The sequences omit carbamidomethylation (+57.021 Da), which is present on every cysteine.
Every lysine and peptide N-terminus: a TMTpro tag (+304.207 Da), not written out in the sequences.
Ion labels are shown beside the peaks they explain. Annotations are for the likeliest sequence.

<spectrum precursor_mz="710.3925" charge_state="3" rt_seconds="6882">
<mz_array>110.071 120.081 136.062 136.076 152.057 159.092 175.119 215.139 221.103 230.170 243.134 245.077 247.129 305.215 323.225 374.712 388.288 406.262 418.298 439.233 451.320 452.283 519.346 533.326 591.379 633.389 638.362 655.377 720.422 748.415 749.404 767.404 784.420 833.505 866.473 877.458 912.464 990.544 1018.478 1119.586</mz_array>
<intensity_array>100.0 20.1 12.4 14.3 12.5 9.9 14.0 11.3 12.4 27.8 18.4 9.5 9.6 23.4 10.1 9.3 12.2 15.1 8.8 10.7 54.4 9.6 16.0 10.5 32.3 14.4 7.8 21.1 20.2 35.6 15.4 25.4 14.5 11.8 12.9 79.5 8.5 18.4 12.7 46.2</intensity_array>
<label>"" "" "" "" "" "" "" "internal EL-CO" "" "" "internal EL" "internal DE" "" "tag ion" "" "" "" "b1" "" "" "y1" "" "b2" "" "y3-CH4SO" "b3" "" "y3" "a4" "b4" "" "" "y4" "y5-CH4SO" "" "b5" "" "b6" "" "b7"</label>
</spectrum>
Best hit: TLNDELEIIEGM(+15.99)K
Match probability: 0.99
Chemical formula: C80[13C]14H159N17[15N]4O31S
Monoisotopic mass: 2128.1583 Da
Error: -1.2 ppm
Intensity explained: 53%
Backbone bonds with an ion: 10 of 12
Source protein: 60 kDa heat shock protein, mitochondrial (HSPD1, P10809)
Location: 206-218
Organism: Homo sapiens

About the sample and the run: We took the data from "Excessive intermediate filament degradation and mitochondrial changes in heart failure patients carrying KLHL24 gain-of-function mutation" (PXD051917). Sample species: Homo sapiens. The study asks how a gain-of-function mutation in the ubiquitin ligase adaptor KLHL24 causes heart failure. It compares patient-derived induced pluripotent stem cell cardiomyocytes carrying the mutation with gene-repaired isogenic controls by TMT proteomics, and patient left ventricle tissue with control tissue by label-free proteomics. enzyme=trypsin. The instrument in this experiment was Orbitrap Exploris 480; ions were fragmented by HCD.